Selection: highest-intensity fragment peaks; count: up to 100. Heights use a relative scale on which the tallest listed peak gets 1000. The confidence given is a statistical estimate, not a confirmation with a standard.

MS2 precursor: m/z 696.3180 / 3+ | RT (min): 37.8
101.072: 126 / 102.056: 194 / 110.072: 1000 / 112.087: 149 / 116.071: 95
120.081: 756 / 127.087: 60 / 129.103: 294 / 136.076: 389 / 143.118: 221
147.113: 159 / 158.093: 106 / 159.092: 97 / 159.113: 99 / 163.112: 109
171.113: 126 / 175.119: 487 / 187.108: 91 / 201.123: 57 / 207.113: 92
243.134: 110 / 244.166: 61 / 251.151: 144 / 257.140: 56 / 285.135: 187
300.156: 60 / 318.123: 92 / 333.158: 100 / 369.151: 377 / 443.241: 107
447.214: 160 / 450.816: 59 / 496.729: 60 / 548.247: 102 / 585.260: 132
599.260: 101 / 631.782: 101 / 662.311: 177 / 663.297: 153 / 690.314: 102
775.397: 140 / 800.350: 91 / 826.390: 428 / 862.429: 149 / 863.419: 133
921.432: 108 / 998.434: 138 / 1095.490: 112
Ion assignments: 110.072: immonium H; 112.087: immonium R-NH3; 120.081: immonium F; 136.076: immonium Y; 143.118: GL-CO internal; 158.093: y1-NH3; 159.113: a2; 171.113: GL internal; 175.119: y1; 187.108: b2; 251.151: HL internal; 257.140: FH-CO internal; 285.135: FH internal; 318.123: y2-NH3; 369.151: b6 2+; 496.729: b9 2+; 548.247: y10 2+; 585.260: y16 3+; 599.260: y4; 663.297: y18 3+; 690.314: parent-H2O 3+; 800.350: y15-NH3 2+; 826.390: y7; 998.434: y9; 1095.490: y10
Rank 1: VSFHLDALAPGDGGLYTC(cam)R and a calcium ion in place of two protons (+37.947 Da), position not fixed by the fragments, uncertain, 40%; else anything else, uncertain, 60%

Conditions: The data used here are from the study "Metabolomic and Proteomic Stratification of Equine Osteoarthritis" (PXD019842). Material from Equus caballus was analysed. The sample: material: synovial fluid; extract: native (no depletion). For digestion, trypsin was used. Instrument for these spectra: Q Exactive.